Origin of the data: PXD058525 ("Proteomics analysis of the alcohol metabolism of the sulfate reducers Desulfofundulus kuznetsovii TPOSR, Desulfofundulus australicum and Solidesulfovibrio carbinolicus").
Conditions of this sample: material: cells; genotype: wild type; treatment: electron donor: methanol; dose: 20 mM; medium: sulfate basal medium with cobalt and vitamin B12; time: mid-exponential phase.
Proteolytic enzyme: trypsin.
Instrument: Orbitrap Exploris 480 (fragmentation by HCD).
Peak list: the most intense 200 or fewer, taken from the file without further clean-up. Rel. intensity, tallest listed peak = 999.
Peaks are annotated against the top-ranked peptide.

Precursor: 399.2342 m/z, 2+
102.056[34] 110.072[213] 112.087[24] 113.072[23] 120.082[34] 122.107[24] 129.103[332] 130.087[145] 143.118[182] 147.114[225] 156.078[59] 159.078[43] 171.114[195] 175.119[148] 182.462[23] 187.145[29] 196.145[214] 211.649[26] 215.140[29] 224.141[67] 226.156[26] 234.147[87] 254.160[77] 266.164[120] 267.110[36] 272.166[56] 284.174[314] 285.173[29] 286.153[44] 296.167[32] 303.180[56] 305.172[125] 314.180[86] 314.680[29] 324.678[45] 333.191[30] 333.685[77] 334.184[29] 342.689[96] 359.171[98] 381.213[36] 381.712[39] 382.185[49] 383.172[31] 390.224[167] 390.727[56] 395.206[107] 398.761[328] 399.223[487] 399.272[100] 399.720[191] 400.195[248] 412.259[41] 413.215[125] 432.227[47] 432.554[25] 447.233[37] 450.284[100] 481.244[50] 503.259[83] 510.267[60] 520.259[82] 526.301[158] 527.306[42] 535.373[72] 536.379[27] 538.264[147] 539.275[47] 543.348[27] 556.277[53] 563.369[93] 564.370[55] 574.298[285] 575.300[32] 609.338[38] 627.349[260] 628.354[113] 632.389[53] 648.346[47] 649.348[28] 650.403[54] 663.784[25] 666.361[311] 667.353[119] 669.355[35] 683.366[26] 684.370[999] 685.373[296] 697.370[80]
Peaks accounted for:
m/z 147.11: y1 +K
m/z 284.17: y2 +H
m/z 413.22: y3 +E
m/z 526.30: y4 +L
m/z 627.35: y5 +T
m/z 314.18: y5²⁺
m/z 684.37: y6 +G
m/z 342.69: y6²⁺
m/z 171.11: b2 +LG
m/z 272.17: b3 +T
m/z 129.10: y1-H2O
m/z 130.09: y1-NH3
m/z 266.16: y2-H2O
m/z 395.21: y3-H2O
m/z 609.34: y5-H2O
m/z 305.17: y5-H2O²⁺
m/z 666.36: y6-H2O
m/z 333.69: y6-H2O²⁺
m/z 143.12: a2
m/z 390.22: parent-H2O²⁺
m/z 159.08: internal GT
m/z 187.15: internal TL-CO
m/z 215.14: internal TL
m/z 267.11: internal EH
m/z 481.24: internal TLEH
m/z 102.06: Imm-E
m/z 110.07: Imm-H
m/z 314.68: y5²⁺+i
m/z 334.18: y6-H2O²⁺+i
m/z 390.73: parent-H2O²⁺+i
m/z 527.31: y4+i
m/z 628.35: y5+i
m/z 685.37: y6+i
Best hit: LGTLEHK [0.99]
Error: +12.0 ppm
Backbone bonds with an ion: 6 of 6
Order not fixed by the main ion series: none